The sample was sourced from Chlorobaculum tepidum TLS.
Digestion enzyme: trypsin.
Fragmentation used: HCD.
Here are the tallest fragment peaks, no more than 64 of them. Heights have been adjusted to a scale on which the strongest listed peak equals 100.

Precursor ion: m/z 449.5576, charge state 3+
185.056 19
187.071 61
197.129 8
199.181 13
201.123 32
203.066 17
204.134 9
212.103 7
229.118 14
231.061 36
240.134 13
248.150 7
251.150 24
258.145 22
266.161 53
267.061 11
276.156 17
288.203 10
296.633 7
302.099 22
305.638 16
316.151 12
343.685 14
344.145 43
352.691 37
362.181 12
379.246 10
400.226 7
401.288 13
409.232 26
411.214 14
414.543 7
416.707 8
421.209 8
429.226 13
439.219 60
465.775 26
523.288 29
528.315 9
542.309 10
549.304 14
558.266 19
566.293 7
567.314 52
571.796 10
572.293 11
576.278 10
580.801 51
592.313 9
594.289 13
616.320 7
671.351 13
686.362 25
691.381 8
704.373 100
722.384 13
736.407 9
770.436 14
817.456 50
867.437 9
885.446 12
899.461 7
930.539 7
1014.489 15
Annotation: 276.156 is y2 +EK | 439.219 is y3 +Y | 567.314 is y4 +K | 704.373 is y5 +H | 352.691 is y5(2+) | 817.456 is y6 +L | 409.232 is y6(2+) | 930.539 is y7 +L | 465.775 is y7(2+) | 523.288 is y8(2+) +D | 580.801 is y9(2+) +D | 616.320 is y10(2+) +A | 411.214 is y10(3+) | 187.071 is b2 +DA | 302.099 is b3 +D | 258.145 is y2-H2O | 421.209 is y3-H2O | 549.304 is y4-H2O | 686.362 is y5-H2O | 343.685 is y5-H2O(2+) | 400.226 is y6-H2O(2+) | 571.796 is y9-H2O(2+) | 572.293 is y9-NH3(2+) | 201.123 is internal DL-CO | 203.066 is internal DD-CO | 229.118 is internal DL | 231.061 is internal DD | 251.150 is internal LH | 266.161 is internal HK | 344.145 is internal DDL | 379.246 is internal LHK | 429.226 is internal HKY | 542.309 is internal LHKY | 558.266 is internal HKYE
Candidates, best first:
1. DADDLLHKYEK [near certain]
Modified residues: none
Elemental formula: C59H91N15O21
Precursor mass error: -0.3 ppm
Matched intensity: 75%
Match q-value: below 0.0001
Protein match: Ribosome-recycling factor (frr, Q8KC49)
Protein positions: 160-170
Protein's organism: Chlorobaculum tepidum
Measured neutral mass: 1345.651 Da
Residues whose order the peaks leave open: E10-K11